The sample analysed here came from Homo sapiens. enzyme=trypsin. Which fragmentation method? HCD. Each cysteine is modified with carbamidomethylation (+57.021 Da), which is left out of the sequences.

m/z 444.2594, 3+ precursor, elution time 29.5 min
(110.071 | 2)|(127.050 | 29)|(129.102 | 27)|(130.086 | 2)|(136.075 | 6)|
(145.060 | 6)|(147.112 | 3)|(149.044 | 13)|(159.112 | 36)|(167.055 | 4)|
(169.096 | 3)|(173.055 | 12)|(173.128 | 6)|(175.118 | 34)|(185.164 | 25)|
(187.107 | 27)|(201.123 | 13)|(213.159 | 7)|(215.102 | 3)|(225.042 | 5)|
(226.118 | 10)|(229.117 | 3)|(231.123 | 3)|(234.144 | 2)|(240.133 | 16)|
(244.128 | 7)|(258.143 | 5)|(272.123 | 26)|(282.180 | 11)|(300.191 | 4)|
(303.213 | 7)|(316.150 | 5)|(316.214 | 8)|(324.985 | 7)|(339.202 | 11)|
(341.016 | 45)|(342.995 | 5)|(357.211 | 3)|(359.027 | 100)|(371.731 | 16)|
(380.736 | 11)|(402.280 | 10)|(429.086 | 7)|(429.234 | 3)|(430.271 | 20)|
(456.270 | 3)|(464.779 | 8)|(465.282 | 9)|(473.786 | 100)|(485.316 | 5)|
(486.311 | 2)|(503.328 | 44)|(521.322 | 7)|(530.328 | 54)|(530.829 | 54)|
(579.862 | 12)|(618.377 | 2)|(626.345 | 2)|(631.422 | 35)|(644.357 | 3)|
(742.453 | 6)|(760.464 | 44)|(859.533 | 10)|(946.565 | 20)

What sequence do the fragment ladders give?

The precursor has m/z 444.2594 and charge 3+, which gives a neutral mass of 1329.756 Da.

The y series goes from the C-terminus, and its starting value is water plus a proton (19.018):
y1 175.118: +156.100 = R
y2 303.213: +128.095 = K
y3 402.280: +99.067 = V
y4 503.328: +101.048 = T
y5 631.422: +128.094 = K
y6 760.464: +129.042 = E
y7 859.533: +99.069 = V
y8 946.565: +87.032 = S
Subtract the last y ion from the whole peptide (MH+): 384.20 = unidentified residues

Start at 1.007 (a proton) and follow the b series from the N-terminus:
b2 173.055: +172.048 = maybe D + G; order not shown
b3 272.123: +99.068 = V

Given the precursor mass, the b ion at 272.123 and the y ion at 946.565 break bonds that are 113.08 apart: L/I

That gives (172.048 Da)VLSVEKTVKR; these steps do not settle the rest. L = Leu or Ile.

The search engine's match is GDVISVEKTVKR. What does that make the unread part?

GD weighs 172.048, for the gap of 172.048.
Its calculated mass is 1329.762 Da, and the precursor gives 1329.756.

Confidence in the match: 99%
Peak assignments: 145.060 = a2, 159.112 = int(SV-CO), 169.096 = int(SV-H2O), 173.055 = b2, 173.128 = int(IS-CO), 175.118 = y1, 185.164 = int(VI-CO), 187.107 = int(SV), 201.123 = int(IS), 213.159 = int(VI), 215.102 = int(DV), 229.117 = int(VE), 240.133 = int(EK-H2O), 244.128 = a3, 258.143 = int(EK), 272.123 = b3, 282.180 = int(VIS-H2O), 300.191 = int(VIS), 303.213 = y2, 316.150 = int(SVE), 316.214 = y5++, 339.202 = int(VEK-H2O), 357.211 = int(VEK), 371.731 = y6-H2O++, 380.736 = y6++, 402.280 = y3, 429.234 = int(ISVE), 430.271 = y7++, 464.779 = y8-H2O++, 465.282 = y8-H2O++ isotope, 473.786 = y8++, 485.316 = y4-H2O, 503.328 = y4, 521.322 = y9-H2O++, 530.328 = y9++, 530.829 = y9++ isotope, 579.862 = y10++, 631.422 = y5, 742.453 = y6-H2O, 760.464 = y6, 859.533 = y7, 946.565 = y8